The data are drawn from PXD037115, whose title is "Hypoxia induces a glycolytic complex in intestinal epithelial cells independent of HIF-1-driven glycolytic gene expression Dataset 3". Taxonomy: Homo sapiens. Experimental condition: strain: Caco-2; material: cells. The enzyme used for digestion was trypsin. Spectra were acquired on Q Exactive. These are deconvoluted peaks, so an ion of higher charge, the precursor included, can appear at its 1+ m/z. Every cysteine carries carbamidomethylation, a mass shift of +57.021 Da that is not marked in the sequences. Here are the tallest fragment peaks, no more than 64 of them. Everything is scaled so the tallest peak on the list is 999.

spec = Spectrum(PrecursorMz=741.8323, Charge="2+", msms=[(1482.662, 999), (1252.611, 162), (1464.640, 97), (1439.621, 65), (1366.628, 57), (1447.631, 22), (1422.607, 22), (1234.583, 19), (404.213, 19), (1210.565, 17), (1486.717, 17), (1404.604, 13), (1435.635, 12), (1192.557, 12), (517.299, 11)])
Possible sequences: {"DDPSQSTNVLGEAK with a sodium ion in place of a proton (+21.982 Da); the site is not settled": "40%"}
Marked peaks:
404.213: y_4
517.299: y_5 +L
1482.662: parent